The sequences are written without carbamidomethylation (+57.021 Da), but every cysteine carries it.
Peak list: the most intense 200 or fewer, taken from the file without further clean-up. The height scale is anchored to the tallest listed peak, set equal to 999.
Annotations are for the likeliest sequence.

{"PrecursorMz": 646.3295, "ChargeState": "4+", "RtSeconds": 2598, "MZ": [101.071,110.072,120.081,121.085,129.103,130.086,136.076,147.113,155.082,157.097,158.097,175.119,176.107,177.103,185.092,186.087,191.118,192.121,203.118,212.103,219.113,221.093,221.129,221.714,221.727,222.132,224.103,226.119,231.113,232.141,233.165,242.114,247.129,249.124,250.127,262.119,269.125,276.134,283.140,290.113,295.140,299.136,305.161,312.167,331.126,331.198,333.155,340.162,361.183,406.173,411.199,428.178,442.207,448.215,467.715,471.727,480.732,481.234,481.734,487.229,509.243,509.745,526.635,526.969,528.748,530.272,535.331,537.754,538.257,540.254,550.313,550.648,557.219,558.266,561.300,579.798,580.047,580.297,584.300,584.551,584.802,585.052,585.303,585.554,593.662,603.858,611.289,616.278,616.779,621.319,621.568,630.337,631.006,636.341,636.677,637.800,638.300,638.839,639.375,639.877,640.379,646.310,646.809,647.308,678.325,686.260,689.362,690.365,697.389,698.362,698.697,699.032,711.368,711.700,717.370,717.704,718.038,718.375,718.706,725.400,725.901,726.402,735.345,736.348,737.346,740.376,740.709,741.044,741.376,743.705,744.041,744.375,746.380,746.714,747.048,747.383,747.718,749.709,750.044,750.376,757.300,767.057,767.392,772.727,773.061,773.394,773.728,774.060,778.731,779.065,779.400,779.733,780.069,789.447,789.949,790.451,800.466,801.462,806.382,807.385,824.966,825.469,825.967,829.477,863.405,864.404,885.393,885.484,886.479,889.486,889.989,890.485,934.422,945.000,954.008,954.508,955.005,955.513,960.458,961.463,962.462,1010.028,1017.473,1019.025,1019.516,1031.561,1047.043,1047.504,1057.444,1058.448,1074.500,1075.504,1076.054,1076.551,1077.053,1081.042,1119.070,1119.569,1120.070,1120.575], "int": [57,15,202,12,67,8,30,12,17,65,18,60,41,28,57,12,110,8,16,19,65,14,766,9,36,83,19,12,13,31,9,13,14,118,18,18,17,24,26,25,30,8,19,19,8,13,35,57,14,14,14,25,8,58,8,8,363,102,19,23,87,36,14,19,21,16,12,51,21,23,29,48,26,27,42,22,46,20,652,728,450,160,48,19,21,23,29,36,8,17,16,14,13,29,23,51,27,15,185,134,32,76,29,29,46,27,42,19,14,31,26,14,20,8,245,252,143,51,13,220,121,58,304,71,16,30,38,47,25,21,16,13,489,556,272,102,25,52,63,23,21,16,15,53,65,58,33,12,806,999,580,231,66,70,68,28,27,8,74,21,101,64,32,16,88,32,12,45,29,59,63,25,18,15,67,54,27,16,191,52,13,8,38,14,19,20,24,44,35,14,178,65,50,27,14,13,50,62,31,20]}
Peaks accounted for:
101.071 → imm Q
110.072 → imm H
120.081 → imm F
121.085 → imm F M+1
157.097 → int. PS-CO
175.119 → y1
185.092 → int. PS
221.129 → a2
222.132 → a2 M+1
224.103 → int. PSG-H2O
231.113 → b2-H2O
242.114 → int. PSG
249.124 → b2
250.127 → b2 M+1
299.136 → int. PSGG
331.126 → int. SGGE
428.178 → int. PSGGE
526.635 → y14 3+
526.969 → y14 3+ M+1
535.331 → y9 2+
550.313 → y15 3+
550.648 → y15 3+ M+1
557.219 → int. PSGGEE
584.300 → y22 4+
584.551 → y22 4+ M+1
584.802 → y22 4+ M+2
585.052 → y22 4+ M+3
603.858 → y10 2+
636.341 → y17 3+
636.677 → y17 3+ M+1
639.375 → y11 2+
639.877 → y11 2+ M+1
640.379 → y11 2+ M+2
698.362 → y19 3+
698.697 → y19 3+ M+1
699.032 → y19 3+ M+2
717.370 → y20 3+
717.704 → y20 3+ M+1
718.038 → y20 3+ M+2
718.375 → y20 3+ M+3
725.400 → y13 2+
725.901 → y13 2+ M+1
726.402 → y13 2+ M+2
746.380 → y21 3+
746.714 → y21 3+ M+1
747.048 → y21 3+ M+2
747.383 → y21 3+ M+3
778.731 → y22 3+
779.065 → y22 3+ M+1
779.400 → y22 3+ M+2
779.733 → y22 3+ M+3
789.447 → y14 2+
789.949 → y14 2+ M+1
790.451 → y14 2+ M+2
800.466 → y7
824.966 → y15 2+
825.469 → y15 2+ M+1
825.967 → y15 2+ M+2
889.486 → y16 2+
889.989 → y16 2+ M+1
890.485 → y16 2+ M+2
945.000 → y17-H2O 2+
954.008 → y17 2+
954.508 → y17 2+ M+1
955.005 → y17 2+ M+2
955.513 → y17 2+ M+3
1047.043 → y19 2+
1119.070 → y21 2+
1119.569 → y21 2+ M+1
1120.070 → y21 2+ M+2
1120.575 → y21 2+ M+3
Putative IDs:
1. TFPSGGEEEAKGDAHLRPTSLVQR (0.99)
Modified residues: none | Protein: 182 kDa tankyrase-1-binding protein (TNKS1BP1, Q9C0C2) | Protein positions: 403-426 | Neutral mass: 2581.289 Da

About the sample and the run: Biological source: Homo sapiens. Conditions of this sample: material: kidney tissue; method: LC-MS/MS, Q Exactive HF. Proteins were proteolysed with trypsin. Fragmentation was carried out by HCD.